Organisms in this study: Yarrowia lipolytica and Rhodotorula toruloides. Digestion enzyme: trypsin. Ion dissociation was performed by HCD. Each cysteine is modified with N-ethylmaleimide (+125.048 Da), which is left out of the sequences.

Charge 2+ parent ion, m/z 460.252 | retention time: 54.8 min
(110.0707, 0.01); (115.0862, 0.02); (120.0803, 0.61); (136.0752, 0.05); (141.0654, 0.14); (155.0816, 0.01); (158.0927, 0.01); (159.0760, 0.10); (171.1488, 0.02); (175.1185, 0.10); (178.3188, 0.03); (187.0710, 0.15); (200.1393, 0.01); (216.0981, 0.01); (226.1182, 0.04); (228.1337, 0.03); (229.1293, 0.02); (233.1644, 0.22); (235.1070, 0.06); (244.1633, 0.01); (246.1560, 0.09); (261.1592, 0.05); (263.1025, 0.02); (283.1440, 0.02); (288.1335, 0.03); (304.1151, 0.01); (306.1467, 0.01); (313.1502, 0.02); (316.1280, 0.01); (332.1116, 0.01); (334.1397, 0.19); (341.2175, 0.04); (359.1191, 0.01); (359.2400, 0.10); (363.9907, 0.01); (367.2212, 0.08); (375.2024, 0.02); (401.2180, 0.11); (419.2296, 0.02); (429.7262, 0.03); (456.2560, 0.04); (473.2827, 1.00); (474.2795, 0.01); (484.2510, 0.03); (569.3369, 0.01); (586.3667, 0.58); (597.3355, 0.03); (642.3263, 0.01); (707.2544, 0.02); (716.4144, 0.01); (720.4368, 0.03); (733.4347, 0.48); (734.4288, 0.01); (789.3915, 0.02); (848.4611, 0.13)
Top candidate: ADFINLAR
Certainty: 99%
Formula: C41H66N12O12 | Matched intensity: 84% | Measured neutral mass: 918.489 Da
Marked peaks:
120.0803	imm. F
158.0927	y1-NH3+
159.0760	a2+
175.1185	y1+
187.0710	b2+
200.1393	internal-IN-CO
228.1337	internal-IN
229.1293	y2-NH3+
233.1644	internal-FI-CO
235.1070	internal-DF-CO
246.1560	y2+
261.1592	internal-FI
263.1025	internal-DF
306.1467	a3+
316.1280	b3-H2O+
334.1397	b3+
341.2175	internal-INL
359.2400	y3+
367.2212	y6++
375.2024	internal-FIN
456.2560	y4-NH3+
473.2827	y4+
569.3369	y5-NH3+
586.3667	y5+
716.4144	y6-NH3+
733.4347	y6+
848.4611	y7+